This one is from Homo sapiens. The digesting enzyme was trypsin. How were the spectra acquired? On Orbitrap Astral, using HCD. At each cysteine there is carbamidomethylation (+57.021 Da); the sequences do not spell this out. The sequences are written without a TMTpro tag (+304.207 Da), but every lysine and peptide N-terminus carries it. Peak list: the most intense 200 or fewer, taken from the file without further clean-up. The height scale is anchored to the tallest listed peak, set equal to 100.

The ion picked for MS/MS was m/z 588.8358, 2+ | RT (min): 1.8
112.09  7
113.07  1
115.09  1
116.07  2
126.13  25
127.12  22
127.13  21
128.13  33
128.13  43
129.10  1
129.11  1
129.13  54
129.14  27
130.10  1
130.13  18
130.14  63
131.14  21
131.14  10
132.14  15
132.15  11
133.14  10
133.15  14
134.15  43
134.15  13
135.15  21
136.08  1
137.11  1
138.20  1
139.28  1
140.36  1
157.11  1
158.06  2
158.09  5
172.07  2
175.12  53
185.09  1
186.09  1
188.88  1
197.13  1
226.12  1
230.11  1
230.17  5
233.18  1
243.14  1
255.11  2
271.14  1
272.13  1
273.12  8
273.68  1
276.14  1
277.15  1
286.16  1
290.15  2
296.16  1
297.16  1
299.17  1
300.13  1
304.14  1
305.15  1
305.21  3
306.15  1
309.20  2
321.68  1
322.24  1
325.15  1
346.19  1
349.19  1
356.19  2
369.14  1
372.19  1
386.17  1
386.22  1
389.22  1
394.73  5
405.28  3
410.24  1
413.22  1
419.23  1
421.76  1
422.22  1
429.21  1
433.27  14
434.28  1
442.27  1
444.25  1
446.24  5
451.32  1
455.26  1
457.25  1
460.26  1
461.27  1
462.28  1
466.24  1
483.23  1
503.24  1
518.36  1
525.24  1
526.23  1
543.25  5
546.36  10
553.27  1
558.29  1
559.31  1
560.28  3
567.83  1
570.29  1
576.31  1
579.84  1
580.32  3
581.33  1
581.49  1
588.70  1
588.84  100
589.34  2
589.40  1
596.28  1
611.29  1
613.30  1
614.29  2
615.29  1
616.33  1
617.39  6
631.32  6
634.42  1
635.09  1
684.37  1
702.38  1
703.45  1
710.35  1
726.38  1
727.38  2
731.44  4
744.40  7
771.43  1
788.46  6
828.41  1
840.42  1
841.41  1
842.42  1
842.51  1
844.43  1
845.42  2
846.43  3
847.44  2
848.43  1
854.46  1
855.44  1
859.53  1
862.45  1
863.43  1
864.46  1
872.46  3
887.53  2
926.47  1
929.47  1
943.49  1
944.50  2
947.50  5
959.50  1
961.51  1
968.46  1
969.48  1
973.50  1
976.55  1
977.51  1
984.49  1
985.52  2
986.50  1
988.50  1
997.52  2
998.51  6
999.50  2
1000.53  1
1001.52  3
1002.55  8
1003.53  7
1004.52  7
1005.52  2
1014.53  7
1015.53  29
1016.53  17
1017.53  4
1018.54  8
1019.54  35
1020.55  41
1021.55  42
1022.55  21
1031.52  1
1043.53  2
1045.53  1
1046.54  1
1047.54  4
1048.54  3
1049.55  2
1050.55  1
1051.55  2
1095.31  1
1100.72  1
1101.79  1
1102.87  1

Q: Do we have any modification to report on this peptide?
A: None.

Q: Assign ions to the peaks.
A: 175.12 y1 +R, 290.15 y2 +D, 389.22 y3 +V, 446.24 y4 +G, 560.28 y5 +N, 631.32 y6 +A, 744.40 y7 +L, 433.27 b1 +Q, 546.36 b2 +L, 617.39 b3 +A, 731.44 b4 +N, 788.46 b5 +G, 887.53 b6 +V, 1002.55 b7 +D, 157.11 y1-18, 158.09 y1-17, 273.12 y2-17, 372.19 y3-17, 429.21 y4-17, 543.25 y5-17, 613.30 y6-18, 614.29 y6-17, 726.38 y7-18, 727.38 y7-17, 771.43 b5-17, 985.52 b7-17, 405.28 a1, 518.36 a2, 703.45 a4, 859.53 a6, 580.32 prec-17^2, 588.84 prec^2, 271.14 int(NGV), 299.17 int(LAN), 356.19 int(LANG), 386.17 int(NGVD), 112.09 immonium R-17, 129.11 immonium R, 305.21 cleaved tag, 126.13 tag reporter, 127.12 tag reporter, 127.13 tag reporter, 128.13 tag reporter, 128.13 tag reporter, 129.13 tag reporter, 129.14 tag reporter, 130.13 tag reporter, 130.14 tag reporter, 131.14 tag reporter, 131.14 tag reporter, 132.14 tag reporter, 132.15 tag reporter, 133.14 tag reporter, 133.15 tag reporter, 134.15 tag reporter, 134.15 tag reporter, 135.15 tag reporter, 589.34 prec^2+i, 615.29 y6-17+i

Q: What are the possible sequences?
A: QLANGVDR
Reliability: 99%
Could also be: n/a

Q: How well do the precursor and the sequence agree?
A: Computed m/z 588.8364, giving -1.1 ppm error.